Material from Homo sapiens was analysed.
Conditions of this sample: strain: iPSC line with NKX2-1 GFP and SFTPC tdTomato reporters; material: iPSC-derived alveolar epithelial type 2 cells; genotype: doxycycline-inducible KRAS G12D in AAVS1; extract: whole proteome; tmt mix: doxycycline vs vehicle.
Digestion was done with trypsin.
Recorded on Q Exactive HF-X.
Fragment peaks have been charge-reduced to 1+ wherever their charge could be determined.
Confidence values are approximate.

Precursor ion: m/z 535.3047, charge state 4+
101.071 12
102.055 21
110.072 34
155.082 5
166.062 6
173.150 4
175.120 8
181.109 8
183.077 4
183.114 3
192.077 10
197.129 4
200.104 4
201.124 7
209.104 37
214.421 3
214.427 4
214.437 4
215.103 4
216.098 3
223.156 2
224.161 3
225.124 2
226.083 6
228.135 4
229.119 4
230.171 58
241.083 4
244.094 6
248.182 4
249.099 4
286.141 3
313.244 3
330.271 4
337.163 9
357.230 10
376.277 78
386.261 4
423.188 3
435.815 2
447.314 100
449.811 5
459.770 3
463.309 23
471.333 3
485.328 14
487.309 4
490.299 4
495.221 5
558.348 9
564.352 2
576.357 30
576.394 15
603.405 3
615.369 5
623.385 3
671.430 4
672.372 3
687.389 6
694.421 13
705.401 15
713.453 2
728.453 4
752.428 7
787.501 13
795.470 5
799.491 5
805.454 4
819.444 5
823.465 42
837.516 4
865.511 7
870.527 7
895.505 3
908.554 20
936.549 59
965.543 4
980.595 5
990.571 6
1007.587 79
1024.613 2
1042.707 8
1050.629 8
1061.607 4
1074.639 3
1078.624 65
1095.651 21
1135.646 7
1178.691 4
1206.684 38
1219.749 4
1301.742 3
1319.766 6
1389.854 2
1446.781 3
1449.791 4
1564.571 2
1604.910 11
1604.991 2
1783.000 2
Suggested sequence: AHQK(+229.16)ELAAQLNEEAK(+229.16) (99%)
Mass error: -0.0 ppm
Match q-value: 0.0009
Protein: FACT complex subunit SPT16 (SUPT16H, Q9Y5B9)
Location: 476-490
Observed mass: 2137.190 Da
Order not shown by the fragments: A1-H2
Fragment matches:
101.07	Q immonium
102.06	E immonium
110.07	H immonium
181.11	a2
200.10	int AQ
209.10	b2
216.10	int NE-28
224.16	y2^2+
226.08	int NE-18
228.14	int LN
230.17	intact tag
244.09	int NE
337.16	b3
376.28	y1
447.31	y2
459.77	b6-18^2+
487.31	int K(+229.16)E
558.35	y3-18
576.36	y3
615.37	int QK(+229.16)E
623.39	int HQK(+229.16)
671.43	int K(+229.16)ELA
687.39	y4-18
694.42	b4
705.40	y4
728.45	int QK(+229.16)EL
752.43	int HQK(+229.16)E
795.47	a5
805.45	b5-18
819.44	y5
823.47	b5
908.55	a6
936.55	b6
1007.59	b7
1050.63	a8
1061.61	b8-17
1078.62	b8
1178.69	a9
1206.68	b9
1319.77	b10